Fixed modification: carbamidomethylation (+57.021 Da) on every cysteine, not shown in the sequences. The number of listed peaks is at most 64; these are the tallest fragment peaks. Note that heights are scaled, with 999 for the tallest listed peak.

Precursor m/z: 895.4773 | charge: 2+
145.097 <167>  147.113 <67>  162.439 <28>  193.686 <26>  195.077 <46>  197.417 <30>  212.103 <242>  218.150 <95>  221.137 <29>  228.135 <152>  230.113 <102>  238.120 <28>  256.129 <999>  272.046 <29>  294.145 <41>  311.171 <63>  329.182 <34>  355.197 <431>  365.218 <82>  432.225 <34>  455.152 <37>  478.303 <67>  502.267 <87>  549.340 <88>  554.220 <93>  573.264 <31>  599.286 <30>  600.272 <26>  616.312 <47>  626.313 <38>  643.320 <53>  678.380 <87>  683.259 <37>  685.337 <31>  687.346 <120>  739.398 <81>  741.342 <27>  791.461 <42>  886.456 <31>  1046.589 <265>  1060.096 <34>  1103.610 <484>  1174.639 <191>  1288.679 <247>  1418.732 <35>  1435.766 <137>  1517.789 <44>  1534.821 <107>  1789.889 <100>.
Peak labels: 147.11 y1, 218.15 y2, 365.22 y3, 478.30 y4, 549.34 y5, 678.38 y6, 791.46 y7, 1046.59 y10, 1103.61 y11, 1174.64 y12, 1288.68 y13, 1435.77 y14, 1534.82 y15, 256.13 b2, 355.20 b3, 502.27 b4, 616.31 b5, 687.35 b6, 1418.73 y14-NH3, 1517.79 y15-NH3, 238.12 b2-H2O, 599.29 b5-NH3, 228.14 a2, 432.23 internal-VFNA
Peptide candidates:
* [+26.0157]-TQVFNAGPSAIEALFAK | good
Modified residues: an acetaldehyde adduct on the N-terminus; Calculated mass: 1788.9410 Da; Share of listed intensity explained: 73%; Backbone bonds with an ion: 13 of 16; Protein: ABC uptake transporter, substrate-binding protein (NVIE_024150, A0A060HND3); Position in protein: 88-104

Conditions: Taxon: Nitrososphaera viennensis EN76. Recorded for this sample: strain: EN76; material: membrane fraction; medium: freshwater medium with ammonium chloride and pyruvate; setting: continuous bioreactor culture; extract: n-dodecyl-beta-D-maltoside solubilised membrane proteins, gel bands. The peptides come from proteins digested with trypsin. The mass spectrometer was Q Exactive HF. These are deconvoluted peaks, so an ion of higher charge, the precursor included, can appear at its 1+ m/z.